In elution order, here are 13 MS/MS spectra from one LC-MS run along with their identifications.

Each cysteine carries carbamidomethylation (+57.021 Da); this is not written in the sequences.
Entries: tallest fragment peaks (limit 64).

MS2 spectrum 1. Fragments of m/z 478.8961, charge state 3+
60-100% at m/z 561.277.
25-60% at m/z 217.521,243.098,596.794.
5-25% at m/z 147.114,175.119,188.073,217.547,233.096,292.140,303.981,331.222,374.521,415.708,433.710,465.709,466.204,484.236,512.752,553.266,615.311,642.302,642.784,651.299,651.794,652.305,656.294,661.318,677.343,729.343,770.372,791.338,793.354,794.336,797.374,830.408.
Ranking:
1. [Acetyl]-AEAPGHPGSEERR (confident)
Interpreted peaks:
mz,ion
175.12,y1
243.10,b2
292.14,int(PGH)
331.22,y2
374.52,y10^3+
415.71,y7^2+
484.24,y8^2+
512.75,y9^2+
561.28,y10^2+
596.79,y11^2+
652.31,y12-18^2+
661.32,y12^2+
830.41,y7

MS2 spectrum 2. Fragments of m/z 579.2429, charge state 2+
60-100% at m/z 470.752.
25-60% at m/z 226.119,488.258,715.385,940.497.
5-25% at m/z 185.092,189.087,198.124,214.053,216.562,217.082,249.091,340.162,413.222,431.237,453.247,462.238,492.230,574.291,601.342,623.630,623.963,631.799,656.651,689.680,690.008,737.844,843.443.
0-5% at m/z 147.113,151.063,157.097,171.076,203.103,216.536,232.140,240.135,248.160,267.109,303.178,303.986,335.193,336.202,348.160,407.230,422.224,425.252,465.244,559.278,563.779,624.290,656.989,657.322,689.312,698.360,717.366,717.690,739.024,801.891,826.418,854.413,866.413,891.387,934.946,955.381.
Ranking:
1. TTDTDGSWM[Oxidation]K (probable)
Interpreted peaks:
mz,ion
147.11,y1
185.09,b2-18
203.10,b2
624.29,y5
891.39,y8-64
955.38,y8
Probable second peptide in the scan: SEPQNLGGAAGR (2+), giving b2 217.08, y2 232.14, y3 303.18, y5 431.24, y6 488.26, y7 601.34, y8 715.39, y9 843.44, y10 940.50

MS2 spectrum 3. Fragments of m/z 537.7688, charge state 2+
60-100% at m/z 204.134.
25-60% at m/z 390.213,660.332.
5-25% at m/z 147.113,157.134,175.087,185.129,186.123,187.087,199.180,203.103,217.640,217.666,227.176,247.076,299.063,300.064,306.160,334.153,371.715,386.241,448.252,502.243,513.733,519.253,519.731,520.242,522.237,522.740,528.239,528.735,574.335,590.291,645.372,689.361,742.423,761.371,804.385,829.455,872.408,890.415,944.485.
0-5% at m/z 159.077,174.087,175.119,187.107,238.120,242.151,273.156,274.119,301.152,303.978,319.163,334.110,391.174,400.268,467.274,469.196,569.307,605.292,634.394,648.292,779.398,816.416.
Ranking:
1. AIEIEEENK (probable)
Interpreted peaks:
mz,ion
147.11,y1
157.13,a2
185.13,b2
502.24,y8^2+
648.29,y5
761.37,y6
872.41,y7-18
890.42,y7

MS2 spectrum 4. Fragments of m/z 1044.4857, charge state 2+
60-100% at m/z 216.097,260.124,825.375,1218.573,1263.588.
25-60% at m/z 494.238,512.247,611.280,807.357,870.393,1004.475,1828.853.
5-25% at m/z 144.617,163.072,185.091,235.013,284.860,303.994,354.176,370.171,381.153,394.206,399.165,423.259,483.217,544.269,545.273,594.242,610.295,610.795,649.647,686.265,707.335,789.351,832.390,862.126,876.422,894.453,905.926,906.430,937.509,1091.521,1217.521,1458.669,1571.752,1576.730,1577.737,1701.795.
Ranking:
1. SSHSLPSEPPAQPQQEQPSG (probable)
Interpreted peaks:
mz,ion
163.07,y2
185.09,int(PS)
260.12,y3
354.18,int(QPQ)
370.17,y4-18
381.15,b4-18
394.21,int(PPAQ)
399.17,b4
483.22,int(PQQE)
494.24,b5-18
512.25,b5
611.28,int(PQQEQ)
807.36,b8-18
825.38,b8
870.39,y8
905.93,b17-18^2+
906.43,b17-18^2+ isotope
1218.57,b12
1263.59,y12
1571.75,b15
1576.73,y15
1577.74,y15 isotope
1828.85,b17

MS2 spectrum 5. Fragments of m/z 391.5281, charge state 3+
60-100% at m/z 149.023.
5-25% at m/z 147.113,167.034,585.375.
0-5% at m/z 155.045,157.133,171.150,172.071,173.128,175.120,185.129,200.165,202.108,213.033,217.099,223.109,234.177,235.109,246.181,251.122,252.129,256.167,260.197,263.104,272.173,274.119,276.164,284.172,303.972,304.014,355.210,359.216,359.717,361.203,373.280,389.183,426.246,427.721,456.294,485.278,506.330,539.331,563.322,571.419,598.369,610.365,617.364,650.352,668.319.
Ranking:
1. GNFDEALAAHK (probable)
Interpreted peaks:
mz,ion
147.11,y1
155.05,b2-17
172.07,b2
284.17,y2
355.21,y3
361.20,y7-18^2+
426.25,y4
427.72,y8^2+
539.33,y5
610.37,y6

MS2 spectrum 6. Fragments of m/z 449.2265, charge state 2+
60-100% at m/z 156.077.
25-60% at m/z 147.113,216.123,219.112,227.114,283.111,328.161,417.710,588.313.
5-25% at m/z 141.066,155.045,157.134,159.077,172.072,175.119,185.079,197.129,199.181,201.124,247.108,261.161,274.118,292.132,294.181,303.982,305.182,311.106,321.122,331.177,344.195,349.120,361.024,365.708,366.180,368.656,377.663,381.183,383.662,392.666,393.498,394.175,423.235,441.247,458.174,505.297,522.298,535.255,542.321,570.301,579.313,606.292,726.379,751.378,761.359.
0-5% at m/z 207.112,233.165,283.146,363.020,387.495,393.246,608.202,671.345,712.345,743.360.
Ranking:
1. GNFGEVFK (probable)
Interpreted peaks:
mz,ion
147.11,y1
155.05,b2-17
172.07,b2
294.18,y2
393.25,y3
522.30,y4
579.31,y5
726.38,y6

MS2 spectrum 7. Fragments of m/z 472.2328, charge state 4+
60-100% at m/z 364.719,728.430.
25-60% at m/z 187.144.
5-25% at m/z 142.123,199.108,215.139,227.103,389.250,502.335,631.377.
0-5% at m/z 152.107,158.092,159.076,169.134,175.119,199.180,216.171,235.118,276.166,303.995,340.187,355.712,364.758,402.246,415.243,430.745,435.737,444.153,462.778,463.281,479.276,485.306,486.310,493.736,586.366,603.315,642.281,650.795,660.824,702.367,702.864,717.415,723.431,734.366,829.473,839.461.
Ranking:
1. ASM[Oxidation]LFDTM[Oxidation]PHHLALNR (probable)
Interpreted peaks:
mz,ion
158.09,y1-17
159.08,b2
175.12,y1
402.25,y3
430.75,y7^2+
479.28,y8^2+
586.37,y5
603.32,y10^2+
660.82,y11^2+
702.37,y12-64^2+
702.86,y12-64^2+ isotope
723.43,y6
734.37,y12^2+
Probable second peptide in the scan: ITPELLTR (2+), giving b2 215.14, y2 276.17, y3 389.25, y4 502.34, y5 631.38, y6 728.43, y7 829.47

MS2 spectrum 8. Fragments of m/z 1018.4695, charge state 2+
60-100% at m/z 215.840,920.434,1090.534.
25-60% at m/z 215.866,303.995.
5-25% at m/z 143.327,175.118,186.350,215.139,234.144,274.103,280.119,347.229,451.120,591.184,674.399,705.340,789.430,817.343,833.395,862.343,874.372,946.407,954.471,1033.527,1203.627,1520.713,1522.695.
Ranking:
1. ELSGESDDLGISQDDQLSK (confident)
Interpreted peaks:
mz,ion
215.14,a2
234.14,y2
274.10,int(SGE)
347.23,y3
705.34,y6
833.40,y7
920.43,y8
946.41,b9
1033.53,y9
1090.53,y10
1203.63,y11
1520.71,y14

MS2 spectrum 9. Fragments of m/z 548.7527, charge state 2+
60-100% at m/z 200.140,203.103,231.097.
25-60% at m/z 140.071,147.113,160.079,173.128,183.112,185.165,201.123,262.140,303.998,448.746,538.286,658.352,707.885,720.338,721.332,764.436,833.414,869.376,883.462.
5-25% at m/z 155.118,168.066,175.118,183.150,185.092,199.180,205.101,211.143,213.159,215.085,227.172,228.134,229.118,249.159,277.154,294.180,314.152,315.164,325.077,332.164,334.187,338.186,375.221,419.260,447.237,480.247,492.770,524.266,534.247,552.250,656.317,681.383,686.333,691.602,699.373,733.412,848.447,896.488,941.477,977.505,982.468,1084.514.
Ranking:
1. NLDDDMVFK (probable)
Interpreted peaks:
mz,ion
147.11,y1
200.14,a2
228.13,b2
277.15,y2-17
294.18,y2
315.16,a3
869.38,y7
982.47,y8

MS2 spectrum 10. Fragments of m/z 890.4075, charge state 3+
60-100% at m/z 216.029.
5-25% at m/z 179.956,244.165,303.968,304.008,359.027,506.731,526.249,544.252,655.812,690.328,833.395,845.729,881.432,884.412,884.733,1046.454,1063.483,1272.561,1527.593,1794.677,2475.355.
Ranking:
1. ASFHTPFSHLGQSPEGCSSYTFPK (probable)
Interpreted peaks:
mz,ion
244.17,y2
506.73,b9^2+
526.25,b5-18
544.25,b5
655.81,b12^2+
690.33,b13-18^2+
884.41,parent-18^3+
884.73,parent-17^3+
1046.45,y9
1063.48,y19^2+
1272.56,y11

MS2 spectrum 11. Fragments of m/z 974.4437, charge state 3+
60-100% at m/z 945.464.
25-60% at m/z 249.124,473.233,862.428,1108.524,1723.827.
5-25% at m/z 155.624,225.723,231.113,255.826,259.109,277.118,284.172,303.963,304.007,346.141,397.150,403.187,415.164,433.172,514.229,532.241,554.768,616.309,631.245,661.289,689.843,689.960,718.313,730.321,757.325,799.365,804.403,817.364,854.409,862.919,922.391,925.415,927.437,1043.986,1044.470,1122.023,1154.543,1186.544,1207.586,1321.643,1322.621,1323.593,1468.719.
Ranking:
1. EFSSVEGVSM[Oxidation]EPGTFNVYPCYQLHK (probable)
Interpreted peaks:
mz,ion
249.12,a2
259.11,b2-18
277.12,b2
284.17,y2
346.14,b3-18
433.17,b4-18
473.23,y7^2+
532.24,b5-18
554.77,y8^2+
616.31,int(PGTFNV)
661.29,b6-18
718.31,b7-18
817.36,b8-18
862.43,y14^2+
945.46,y7
1043.99,y17^2+
1108.52,y8
1122.02,y19^2+
1154.54,y20-64^2+
1186.54,y20^2+
1207.59,y9
1321.64,y10
1468.72,y11
1723.83,y14

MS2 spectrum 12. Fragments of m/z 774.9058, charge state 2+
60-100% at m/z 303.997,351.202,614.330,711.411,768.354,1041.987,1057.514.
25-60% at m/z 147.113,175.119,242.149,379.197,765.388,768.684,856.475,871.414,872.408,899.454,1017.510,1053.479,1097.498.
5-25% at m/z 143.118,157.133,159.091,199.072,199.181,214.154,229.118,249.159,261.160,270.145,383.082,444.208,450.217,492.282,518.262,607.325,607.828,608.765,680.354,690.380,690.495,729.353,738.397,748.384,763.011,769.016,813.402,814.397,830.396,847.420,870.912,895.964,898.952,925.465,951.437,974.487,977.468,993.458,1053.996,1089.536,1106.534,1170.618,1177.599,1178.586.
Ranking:
1. [Gln->pyro-Glu]-QPGIISQLDPVNER (probable)
Interpreted peaks:
mz,ion
175.12,y1
351.20,a4
379.20,b4
492.28,b5
614.33,y5
729.35,y6
1170.62,y10

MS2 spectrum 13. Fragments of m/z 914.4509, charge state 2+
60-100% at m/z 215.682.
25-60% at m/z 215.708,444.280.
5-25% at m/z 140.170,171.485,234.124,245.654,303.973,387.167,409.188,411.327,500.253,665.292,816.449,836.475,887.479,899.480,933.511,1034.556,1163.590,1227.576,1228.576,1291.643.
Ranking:
1. NFFQQEFAGSDIPSLK (probable)
Interpreted peaks:
mz,ion
234.12,a2
409.19,b3
444.28,y4
665.29,b5
816.45,y8
887.48,y9
1034.56,y10
1163.59,y11
1291.64,y12

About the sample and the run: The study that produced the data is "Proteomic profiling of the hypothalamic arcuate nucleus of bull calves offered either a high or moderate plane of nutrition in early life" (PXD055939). Material from Bos taurus was analysed. The study asks how a high versus moderate plane of nutrition from 2 to 12 weeks of age affects the proteome of the hypothalamic arcuate nucleus in dairy bull calves, in the context of earlier reproductive development. Arcuate nucleus tissue was collected at 12 weeks of age from calves in both diet groups and analysed by label-free proteomics, alongside miRNA and mRNA sequencing. Sample conditions: material: hypothalamic arcuate nucleus. Enzyme used for proteolysis: trypsin. The measurements used Q Exactive HF as the mass spectrometer and HCD for fragmentation.